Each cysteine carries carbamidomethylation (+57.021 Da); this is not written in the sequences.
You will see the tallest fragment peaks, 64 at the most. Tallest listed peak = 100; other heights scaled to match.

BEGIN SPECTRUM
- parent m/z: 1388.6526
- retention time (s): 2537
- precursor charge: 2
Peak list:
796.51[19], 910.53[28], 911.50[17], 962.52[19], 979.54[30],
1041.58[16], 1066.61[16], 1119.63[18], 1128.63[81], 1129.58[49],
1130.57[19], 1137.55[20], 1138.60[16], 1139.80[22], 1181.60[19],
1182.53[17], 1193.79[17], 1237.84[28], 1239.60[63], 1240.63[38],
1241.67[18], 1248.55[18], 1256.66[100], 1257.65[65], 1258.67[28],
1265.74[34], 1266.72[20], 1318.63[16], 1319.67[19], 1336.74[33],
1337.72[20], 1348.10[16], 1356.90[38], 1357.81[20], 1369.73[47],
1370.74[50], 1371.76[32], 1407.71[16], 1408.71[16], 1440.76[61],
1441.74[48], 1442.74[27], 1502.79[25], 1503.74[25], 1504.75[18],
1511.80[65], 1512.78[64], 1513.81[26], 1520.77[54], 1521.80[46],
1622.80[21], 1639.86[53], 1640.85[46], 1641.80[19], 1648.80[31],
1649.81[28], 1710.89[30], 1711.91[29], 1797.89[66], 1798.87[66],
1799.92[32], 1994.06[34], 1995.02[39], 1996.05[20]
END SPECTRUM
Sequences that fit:
* GFVSYDNPVSAQAAIQSMNGFQIGM[+15.9949]K - high
* GFVSYDNPVSAQAAIQSM[+15.9949]NGFQIGMK - very low
Elemental formula: C121H186N32O39S2
Calculated monoisotopic mass: 2775.2996 Da
Precursor mass error: -3.2 ppm
Matched intensity: 77%
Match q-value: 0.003
Protein's organism: Homo sapiens
Cleavage: one end was not made by the enzyme
Residues whose order the peaks leave open: G1-S4, Y5-N7, P8-V9, G20-K26
Identified fragments for the leading candidate: y7 = 796.51, y8 = 910.53, y8+i = 911.50, b9-NH3 = 962.52, b9 = 979.54, y9 = 1041.58, b10 = 1066.61, b11-H2O = 1119.63, y10 = 1128.63, y10+i = 1129.58, b11 = 1137.55, b11+i = 1138.60, y22²⁺ = 1193.79, b12-NH3 = 1248.55, y11 = 1256.66, y11+i = 1257.65, b12 = 1265.74, b12+i = 1266.72, b13-H2O = 1318.63, b13-NH3 = 1319.67, b13 = 1336.74, b13+i = 1337.72, y12 = 1369.73, y12+i = 1370.74, b14 = 1407.71, b14+i = 1408.71, y13 = 1440.76, y13+i = 1441.74, b15-H2O = 1502.79, b15-NH3 = 1503.74, b15-NH3+i = 1504.75, y14 = 1511.80, y14+i = 1512.78, b15 = 1520.77, b15+i = 1521.80, y15-NH3 = 1622.80, y15 = 1639.86, y15+i = 1640.85, b16 = 1648.80, b16+i = 1649.81, y16 = 1710.89, y16+i = 1711.91, y17 = 1797.89, y17+i = 1798.87, y19 = 1994.06, y19+i = 1995.02

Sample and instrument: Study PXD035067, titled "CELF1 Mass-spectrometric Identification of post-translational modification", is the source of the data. Taxonomy: Homo sapiens. The study asks how phosphorylation controls the stability of the RNA-binding protein CELF1 during epithelial-to-mesenchymal transition of breast epithelial cells. GFP-tagged CELF1 was expressed in MCF-10A cells treated with TGF-beta and the proteasome inhibitor MG-132, pulled down with GFP-trap, gel-purified and digested separately with trypsin or chymotrypsin to map post-translational modification sites. Sample conditions: strain: MCF-10A; material: cells, GFP-CELF1 immunoprecipitate gel band; genotype: overexpression of GFP-tagged wild-type CELF1; extract: trypsin digest. The digesting enzyme was trypsin. Setup: Orbitrap Fusion Lumos, CID. Low-resolution MS/MS; allow 0.5 m/z on fragment masses.